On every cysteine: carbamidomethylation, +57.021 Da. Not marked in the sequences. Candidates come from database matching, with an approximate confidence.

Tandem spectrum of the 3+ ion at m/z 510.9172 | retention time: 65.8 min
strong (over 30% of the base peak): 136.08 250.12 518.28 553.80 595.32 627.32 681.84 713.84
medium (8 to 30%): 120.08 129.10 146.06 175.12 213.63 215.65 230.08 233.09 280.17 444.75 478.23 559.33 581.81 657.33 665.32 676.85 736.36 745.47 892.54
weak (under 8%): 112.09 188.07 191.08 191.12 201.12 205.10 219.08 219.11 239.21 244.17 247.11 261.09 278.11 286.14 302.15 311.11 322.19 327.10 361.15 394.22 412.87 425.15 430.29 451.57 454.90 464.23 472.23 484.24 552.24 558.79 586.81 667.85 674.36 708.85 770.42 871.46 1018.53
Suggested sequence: NYM(ox)AFTLDEVRR
Chance of being right: 99%
Modifications: oxidation on M3
Chemical formula: C66H103N19O21S
Monoisotopic mass: 1529.7297 Da
Matched intensity: 64%
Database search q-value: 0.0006
Species: Stylophora pistillata
Neutral mass: 1529.730 Da
Termini: one end was not made by the enzyme
Order not fixed by the main ion series: V10-R11
Fragment annotation:
mz,ion
553.80,y9++
595.32,y10-CH4SO++
250.12,a2
136.08,imm Y
518.28,y8++
627.32,y10++
175.12,y1
280.17,y4++
444.75,y7++
120.08,imm F
676.85,y11-CH4SO++
559.33,y4
657.33,y5-NH3
215.65,y3++
261.09,b2-NH3
278.11,b2
871.46,y7-NH3
219.11,int. AF
770.42,y6-NH3
191.12,int. AF-CO
394.22,y6++
674.36,y5
1018.53,y8-NH3
430.29,y3
361.15,b3-CH4SO
425.15,b3
311.11,int. YM(ox)
112.09,imm R-NH3
219.08,int. M(ox)A
708.85,y11++

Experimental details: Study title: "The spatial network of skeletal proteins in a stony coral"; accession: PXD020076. Species sampled: Stylophora pistillata. Sample conditions: material: skeleton (cleaned skeletal powder); treatment: BS3 cross-linking; extract: EDTA-soluble skeletal organic matrix. Enzymatic digestion was performed using trypsin. MS/MS acquired on Q Exactive HF.